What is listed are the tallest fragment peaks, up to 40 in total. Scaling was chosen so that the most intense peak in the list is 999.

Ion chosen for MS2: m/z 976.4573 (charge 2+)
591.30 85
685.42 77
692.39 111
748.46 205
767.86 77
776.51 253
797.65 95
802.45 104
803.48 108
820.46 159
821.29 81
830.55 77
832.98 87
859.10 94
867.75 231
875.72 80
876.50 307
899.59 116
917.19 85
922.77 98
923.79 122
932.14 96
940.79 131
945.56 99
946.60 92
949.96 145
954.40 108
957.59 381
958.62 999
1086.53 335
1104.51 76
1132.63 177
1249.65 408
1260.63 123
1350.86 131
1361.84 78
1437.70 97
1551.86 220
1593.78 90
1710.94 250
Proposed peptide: AESINSTYEHQTSYVSK[+8.0142] - 0.99
PTMs: a heavy SILAC label on K17; Error: -2.6 ppm; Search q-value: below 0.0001; From protein: Anthranilate/para-aminobenzoate synthase component I (pabB, A0A0H3K7H3); Location: 91-107; Measured neutral mass: 1950.900 Da; Residues whose order the peaks leave open: A1-E2, S13-V15
Peak identities: 591.30 = y5, 692.39 = y6, 820.46 = y7, 957.59 = y8, 1086.53 = y9, 1249.65 = y10, 1350.86 = y11, 1437.70 = y12, 1551.86 = y13, 776.51 = y13(2+), 832.98 = y14(2+), 876.50 = y15(2+), 1132.63 = b10, 1260.63 = b11, 1361.84 = b12, 1710.94 = b15, 899.59 = b16(2+), 802.45 = y7-H2O, 803.48 = y7-NH3, 932.14 = y16-H2O(2+), 685.42 = b7-H2O, 1593.78 = b14-H2O, 1104.51 = a10, 821.29 = y7 M+1

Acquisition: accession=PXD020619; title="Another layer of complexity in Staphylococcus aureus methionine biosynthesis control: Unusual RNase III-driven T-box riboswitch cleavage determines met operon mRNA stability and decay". Source species: Staphylococcus aureus subsp. aureus str. Newman. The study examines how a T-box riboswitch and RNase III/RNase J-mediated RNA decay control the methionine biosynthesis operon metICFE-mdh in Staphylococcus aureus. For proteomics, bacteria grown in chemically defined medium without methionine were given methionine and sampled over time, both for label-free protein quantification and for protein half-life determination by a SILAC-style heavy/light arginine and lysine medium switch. The proteins had been digested by trypsin. The spectra were recorded with CID fragmentation. Expect fragment mass errors of up to 0.5 m/z.